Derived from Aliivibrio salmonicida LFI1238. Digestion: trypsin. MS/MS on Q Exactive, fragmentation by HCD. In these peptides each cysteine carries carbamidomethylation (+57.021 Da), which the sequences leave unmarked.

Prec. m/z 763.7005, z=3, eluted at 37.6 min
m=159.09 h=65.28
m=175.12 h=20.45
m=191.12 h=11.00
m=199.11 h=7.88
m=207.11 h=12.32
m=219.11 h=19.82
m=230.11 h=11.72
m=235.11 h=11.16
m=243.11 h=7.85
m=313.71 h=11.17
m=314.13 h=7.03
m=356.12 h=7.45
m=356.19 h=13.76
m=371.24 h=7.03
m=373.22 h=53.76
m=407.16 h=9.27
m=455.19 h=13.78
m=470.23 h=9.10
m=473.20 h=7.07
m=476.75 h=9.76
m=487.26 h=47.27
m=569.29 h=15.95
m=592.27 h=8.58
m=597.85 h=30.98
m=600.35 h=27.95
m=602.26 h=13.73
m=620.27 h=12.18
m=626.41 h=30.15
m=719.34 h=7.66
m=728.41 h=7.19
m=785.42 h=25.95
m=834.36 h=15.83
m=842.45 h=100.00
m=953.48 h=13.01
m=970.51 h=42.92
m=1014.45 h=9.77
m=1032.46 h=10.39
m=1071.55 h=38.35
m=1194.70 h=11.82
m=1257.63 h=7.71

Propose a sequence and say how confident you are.
FSGDGGVVDPTWTQGGQINPTR
Certainty: firm, 99%
Alternatives: none in contention

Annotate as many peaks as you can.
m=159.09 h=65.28 imm(W)
m=175.12 h=20.45 y_1
m=191.12 h=11.00 ?
m=199.11 h=7.88 internal PT
m=207.11 h=12.32 a_2
m=219.11 h=19.82 ?
m=230.11 h=11.72 internal TQ
m=235.11 h=11.16 b_2
m=243.11 h=7.85 internal QGG
m=313.71 h=11.17 ?
m=314.13 h=7.03 internal DPT
m=356.12 h=7.45 ?
m=356.19 h=13.76 y_3-NH3
m=371.24 h=7.03 ?
m=373.22 h=53.76 y_3
m=407.16 h=9.27 b_4
m=455.19 h=13.78 ?
m=470.23 h=9.10 y_4-NH3
m=473.20 h=7.07 ?
m=476.75 h=9.76 y_9-H2O^2
m=487.26 h=47.27 y_4
m=569.29 h=15.95 ?
m=592.27 h=8.58 a_7
m=597.85 h=30.98 ?
m=600.35 h=27.95 y_5
m=602.26 h=13.73 b_7-H2O
m=620.27 h=12.18 b_7
m=626.41 h=30.15 ?
m=719.34 h=7.66 b_8
m=728.41 h=7.19 y_6
m=785.42 h=25.95 y_7
m=834.36 h=15.83 b_9
m=842.45 h=100.00 y_8
m=953.48 h=13.01 y_9-NH3
m=970.51 h=42.92 y_9
m=1014.45 h=9.77 b_11-H2O
m=1032.46 h=10.39 b_11
m=1071.55 h=38.35 y_10
m=1194.70 h=11.82 ?
m=1257.63 h=7.71 y_11

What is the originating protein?
GlcNAc-binding protein A (gbpA, B6EQB6), residues 205 to 226.